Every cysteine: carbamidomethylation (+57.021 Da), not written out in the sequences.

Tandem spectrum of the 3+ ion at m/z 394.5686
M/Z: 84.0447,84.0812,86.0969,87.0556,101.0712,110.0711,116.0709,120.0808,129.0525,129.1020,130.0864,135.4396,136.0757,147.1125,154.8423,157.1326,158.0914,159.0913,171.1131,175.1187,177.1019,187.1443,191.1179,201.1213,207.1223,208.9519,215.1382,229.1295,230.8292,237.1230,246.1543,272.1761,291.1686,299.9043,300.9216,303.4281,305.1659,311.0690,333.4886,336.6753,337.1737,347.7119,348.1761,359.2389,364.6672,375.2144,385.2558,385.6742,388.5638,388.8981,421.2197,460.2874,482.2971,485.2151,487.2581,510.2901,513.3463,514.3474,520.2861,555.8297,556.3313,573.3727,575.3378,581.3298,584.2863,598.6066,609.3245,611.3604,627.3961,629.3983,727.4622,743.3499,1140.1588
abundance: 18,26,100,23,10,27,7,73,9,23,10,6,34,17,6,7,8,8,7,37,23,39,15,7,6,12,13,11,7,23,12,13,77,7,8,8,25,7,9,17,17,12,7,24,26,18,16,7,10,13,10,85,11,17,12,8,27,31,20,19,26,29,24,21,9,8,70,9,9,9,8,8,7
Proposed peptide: AFRPHLTLAR
P(correct): 99%
Molecular formula: C54H88N18O12
Precursor error: +0.9 ppm
Intensity explained: 46%
Backbone bonds with an ion: 8 of 9
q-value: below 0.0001
Source protein: RNA 2',3'-cyclic phosphodiesterase (BATR1942_12785, A0ABN3ZGZ5)
Residues: 126-135
Protein's organism: Bacillus atrophaeus
Stretches of unproven order: P4-H5
What each peak is:
175.12 y1
246.15 y2
359.24 y3
460.29 y4
573.37 y5
482.30 y8^2
555.83 y9^2
375.21 b3
609.32 b5
305.17 b5^2
158.09 y1-NH3
229.13 y2-NH3
191.12 a2
581.33 a5
388.56 precursor-H2O^3
187.14 internal LT-CO
215.14 internal LT
86.10 imm(L/I)
110.07 imm(H)
120.08 imm(F)
388.90 precursor-H2O^3 M+1

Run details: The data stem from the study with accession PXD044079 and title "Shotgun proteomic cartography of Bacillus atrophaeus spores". Material from Bacillus atrophaeus ATCC 9372 was analysed. Shotgun proteomics was used to catalogue the proteome of Bacillus atrophaeus spores, a biological indicator used to test decontamination procedures. Four spore protein samples were analysed. Recorded for this sample: strain: ATCC 9372; material: spores; extract: SDS-PAGE single band, trypsin digest. The protease here was trypsin. Source instrument: Q Exactive HF.